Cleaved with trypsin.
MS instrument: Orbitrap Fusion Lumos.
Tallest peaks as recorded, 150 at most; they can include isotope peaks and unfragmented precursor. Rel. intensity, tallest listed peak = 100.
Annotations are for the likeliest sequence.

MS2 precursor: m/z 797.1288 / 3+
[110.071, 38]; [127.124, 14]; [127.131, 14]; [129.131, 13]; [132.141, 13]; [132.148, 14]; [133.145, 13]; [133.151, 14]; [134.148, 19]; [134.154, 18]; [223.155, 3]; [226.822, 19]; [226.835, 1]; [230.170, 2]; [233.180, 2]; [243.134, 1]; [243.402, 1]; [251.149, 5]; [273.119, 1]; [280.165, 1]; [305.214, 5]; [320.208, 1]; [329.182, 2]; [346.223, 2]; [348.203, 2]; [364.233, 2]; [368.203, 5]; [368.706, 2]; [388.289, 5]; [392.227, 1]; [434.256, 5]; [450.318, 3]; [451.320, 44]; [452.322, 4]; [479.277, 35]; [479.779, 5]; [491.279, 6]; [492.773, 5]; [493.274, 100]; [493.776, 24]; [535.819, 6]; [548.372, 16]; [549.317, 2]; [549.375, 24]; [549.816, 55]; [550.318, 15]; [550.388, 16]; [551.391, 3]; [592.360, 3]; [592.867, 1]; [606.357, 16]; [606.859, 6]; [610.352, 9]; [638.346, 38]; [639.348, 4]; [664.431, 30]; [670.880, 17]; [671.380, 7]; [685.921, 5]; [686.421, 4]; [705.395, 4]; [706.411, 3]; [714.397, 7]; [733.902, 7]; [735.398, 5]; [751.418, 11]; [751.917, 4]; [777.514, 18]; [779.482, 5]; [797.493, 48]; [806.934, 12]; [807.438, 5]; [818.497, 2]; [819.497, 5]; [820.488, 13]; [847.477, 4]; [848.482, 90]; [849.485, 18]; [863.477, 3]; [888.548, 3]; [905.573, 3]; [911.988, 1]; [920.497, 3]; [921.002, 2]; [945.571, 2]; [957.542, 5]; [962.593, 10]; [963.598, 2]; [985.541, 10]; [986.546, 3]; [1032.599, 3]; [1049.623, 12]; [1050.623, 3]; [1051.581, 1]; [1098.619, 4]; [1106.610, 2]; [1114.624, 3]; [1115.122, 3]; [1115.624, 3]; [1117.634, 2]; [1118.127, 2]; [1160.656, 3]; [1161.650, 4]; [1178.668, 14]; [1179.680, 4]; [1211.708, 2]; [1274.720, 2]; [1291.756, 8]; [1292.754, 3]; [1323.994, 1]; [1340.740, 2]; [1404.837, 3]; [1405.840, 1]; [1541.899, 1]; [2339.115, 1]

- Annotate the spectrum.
  451.320 y_1
550.388 y_2
664.431 y_3
777.514 y_4
905.573 y_5
962.593 y_6
1049.623 y_7
1178.668 y_8
1291.756 y_9
1404.837 y_10
1541.899 y_11
434.256 b_1
491.279 b_2
638.346 b_3
735.398 b_4
848.482 b_5
985.541 b_6
493.274 b_6++
1098.619 b_7
549.816 b_7++
1211.708 b_8
606.357 b_8++
1340.740 b_9
670.880 b_9++
714.397 b_10++
806.934 b_12++
863.477 b_13++
920.497 b_14++
888.548 y_5-NH3
945.571 y_6-NH3
1032.599 y_7-NH3
1160.656 y_8-H2O
1161.650 y_8-NH3
1274.720 y_9-NH3
705.395 b_10-H2O++
733.902 b_11-H2O++
911.988 b_14-NH3++
610.352 a_3
820.488 a_5
957.542 a_6
223.155 int LH-CO
243.134 int IE
251.149 int LH
273.119 int SGQ
348.203 int PLH
364.233 int LHL
110.071 imm(H)
305.214 intact tag
127.124 tag reporter
127.131 tag reporter
129.131 tag reporter
132.141 tag reporter
132.148 tag reporter
133.145 tag reporter
133.151 tag reporter
134.148 tag reporter
134.154 tag reporter
452.322 y_1 13C
493.776 b_6++ 13C
550.318 b_7++ 13C
551.391 y_2 13C
606.859 b_8++ 13C
639.348 b_3 13C
671.380 b_9++ 13C
807.438 b_12++ 13C
849.485 b_5 13C
921.002 b_14++ 13C
963.598 y_6 13C
986.546 b_6 13C
1050.623 y_7 13C
1179.680 y_8 13C
1292.754 y_9 13C
1405.840 y_10 13C

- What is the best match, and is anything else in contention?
  [TMTpro]-EGFPLHLIESGQLNVK[TMTpro]
Posterior probability: 0.99

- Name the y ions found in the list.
  y1, y2, y3, y4, y5, y6, y7, y8, y9, y10 and y11.